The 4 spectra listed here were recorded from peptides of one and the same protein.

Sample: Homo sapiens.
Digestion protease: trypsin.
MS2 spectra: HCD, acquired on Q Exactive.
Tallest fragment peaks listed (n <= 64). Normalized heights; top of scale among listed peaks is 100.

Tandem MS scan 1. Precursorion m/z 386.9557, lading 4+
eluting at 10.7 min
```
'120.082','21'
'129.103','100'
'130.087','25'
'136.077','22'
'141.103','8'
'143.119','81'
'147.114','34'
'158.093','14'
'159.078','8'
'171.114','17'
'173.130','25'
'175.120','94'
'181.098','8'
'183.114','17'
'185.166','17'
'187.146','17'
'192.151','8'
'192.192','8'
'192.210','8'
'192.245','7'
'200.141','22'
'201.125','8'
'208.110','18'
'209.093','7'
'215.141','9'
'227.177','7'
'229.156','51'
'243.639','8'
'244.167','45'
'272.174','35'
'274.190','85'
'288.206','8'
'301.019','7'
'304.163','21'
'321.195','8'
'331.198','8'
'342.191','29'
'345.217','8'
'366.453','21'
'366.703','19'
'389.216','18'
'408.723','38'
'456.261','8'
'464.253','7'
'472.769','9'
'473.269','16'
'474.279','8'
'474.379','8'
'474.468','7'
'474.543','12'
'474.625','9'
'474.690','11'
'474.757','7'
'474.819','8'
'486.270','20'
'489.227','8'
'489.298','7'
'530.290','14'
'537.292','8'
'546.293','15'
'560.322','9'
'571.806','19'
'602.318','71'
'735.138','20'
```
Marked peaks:
158.093,y1-NH3
175.120,y1
208.110,b2-H2O
209.093,b2-NH3
304.163,y2
321.195,b3-H2O
408.723,y6 2+
464.253,y7-NH3 2+
472.769,y7 2+
530.290,y8 2+
546.293,y4
Candidate: QPLM(ox)DKNRIEER, 0.99

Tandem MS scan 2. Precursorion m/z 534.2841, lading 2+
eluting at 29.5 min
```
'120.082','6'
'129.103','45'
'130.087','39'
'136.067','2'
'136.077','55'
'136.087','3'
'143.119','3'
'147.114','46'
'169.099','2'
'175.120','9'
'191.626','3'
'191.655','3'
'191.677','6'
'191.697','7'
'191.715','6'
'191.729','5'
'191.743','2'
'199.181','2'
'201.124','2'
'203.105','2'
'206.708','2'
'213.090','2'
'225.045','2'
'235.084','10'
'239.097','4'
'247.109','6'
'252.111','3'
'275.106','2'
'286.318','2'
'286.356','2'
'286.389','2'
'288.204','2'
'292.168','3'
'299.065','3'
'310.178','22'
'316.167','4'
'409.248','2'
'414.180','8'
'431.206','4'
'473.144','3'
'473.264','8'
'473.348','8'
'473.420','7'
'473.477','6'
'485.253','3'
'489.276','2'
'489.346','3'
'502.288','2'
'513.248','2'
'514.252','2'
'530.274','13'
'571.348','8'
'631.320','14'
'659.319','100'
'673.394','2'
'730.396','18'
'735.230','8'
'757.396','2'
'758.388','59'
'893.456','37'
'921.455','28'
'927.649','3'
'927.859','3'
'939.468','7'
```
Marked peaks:
129.103,y1-H2O
130.087,y1-NH3
136.077,imm(Y)
147.114,y1
247.109,a2
275.106,b2
292.168,y2-H2O
310.178,y2
409.248,y3
414.180,b3-NH3
431.206,b3
513.248,b4-NH3
530.274,b4
631.320,a5
659.319,b5
730.396,a6
758.388,b6
893.456,a7
921.455,b7
Candidate: (pyro)-QYRVEVYK, 0.99

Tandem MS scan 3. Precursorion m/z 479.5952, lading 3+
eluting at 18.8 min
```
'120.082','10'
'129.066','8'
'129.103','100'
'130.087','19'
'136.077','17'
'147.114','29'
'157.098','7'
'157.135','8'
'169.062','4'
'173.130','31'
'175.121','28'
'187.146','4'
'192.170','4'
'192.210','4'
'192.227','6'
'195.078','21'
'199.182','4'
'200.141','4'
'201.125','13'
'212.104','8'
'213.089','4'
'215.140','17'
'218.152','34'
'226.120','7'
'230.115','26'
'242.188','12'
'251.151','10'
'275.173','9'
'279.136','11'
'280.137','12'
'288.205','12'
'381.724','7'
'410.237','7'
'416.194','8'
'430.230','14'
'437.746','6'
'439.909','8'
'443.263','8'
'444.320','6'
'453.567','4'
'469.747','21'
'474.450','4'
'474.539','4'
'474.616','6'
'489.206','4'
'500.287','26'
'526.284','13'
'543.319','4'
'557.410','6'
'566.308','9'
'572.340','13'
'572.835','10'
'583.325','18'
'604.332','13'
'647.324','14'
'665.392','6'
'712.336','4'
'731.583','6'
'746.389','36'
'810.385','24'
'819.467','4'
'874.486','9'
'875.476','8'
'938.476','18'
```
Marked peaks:
129.103,y1-H2O
130.087,y1-NH3
136.077,imm(Y)
147.114,y1
200.141,y2-H2O
201.125,y2-NH3
212.104,b2-H2O
213.089,b2-NH3
218.152,y2
226.120,int GPA
230.115,b2
275.173,y3
437.746,y9-CH4SO 2+
443.263,y5
469.747,y9 2+
500.287,y6
526.284,y10 2+
583.325,y7-CH4SO
604.332,y12 2+
647.324,y7
746.389,y8-CH4SO
810.385,y8
874.486,y9-CH4SO
938.476,y9
Candidate: TQGVIKYM(ox)GPAGAK, 0.99

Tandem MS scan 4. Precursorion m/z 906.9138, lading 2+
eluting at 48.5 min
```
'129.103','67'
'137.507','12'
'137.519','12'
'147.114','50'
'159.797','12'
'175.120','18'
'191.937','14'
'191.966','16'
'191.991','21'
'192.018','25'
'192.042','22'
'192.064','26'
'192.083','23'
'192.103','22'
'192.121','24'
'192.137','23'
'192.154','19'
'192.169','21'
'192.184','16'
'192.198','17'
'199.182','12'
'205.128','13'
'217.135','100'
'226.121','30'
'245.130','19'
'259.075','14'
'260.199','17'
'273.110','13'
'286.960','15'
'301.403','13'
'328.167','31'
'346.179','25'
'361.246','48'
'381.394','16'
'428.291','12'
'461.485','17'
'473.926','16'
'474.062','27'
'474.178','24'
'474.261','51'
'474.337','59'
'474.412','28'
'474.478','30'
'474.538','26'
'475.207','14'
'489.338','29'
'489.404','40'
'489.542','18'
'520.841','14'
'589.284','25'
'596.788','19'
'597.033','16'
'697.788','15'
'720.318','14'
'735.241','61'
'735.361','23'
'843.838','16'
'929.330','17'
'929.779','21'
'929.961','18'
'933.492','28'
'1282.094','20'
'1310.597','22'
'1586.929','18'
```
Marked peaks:
129.103,y1-H2O
147.114,y1
259.075,b2
260.199,y2
361.246,y3
474.337,y4
933.492,y8
Candidate: (pyro)-QM(ox)PFTEM(ox)SEENITIK, 0.99

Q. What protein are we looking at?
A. DNA mismatch repair protein Msh2 (MSH2, P43246).

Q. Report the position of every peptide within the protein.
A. TQGVIKYMGPAGAK (60-73), QYRVEVYK (97-104), QPLMDKNRIEER (348-359), QMPFTEMSEENITIK (893-907).

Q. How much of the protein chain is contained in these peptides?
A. 5% coverage, from 49 of 934 residues.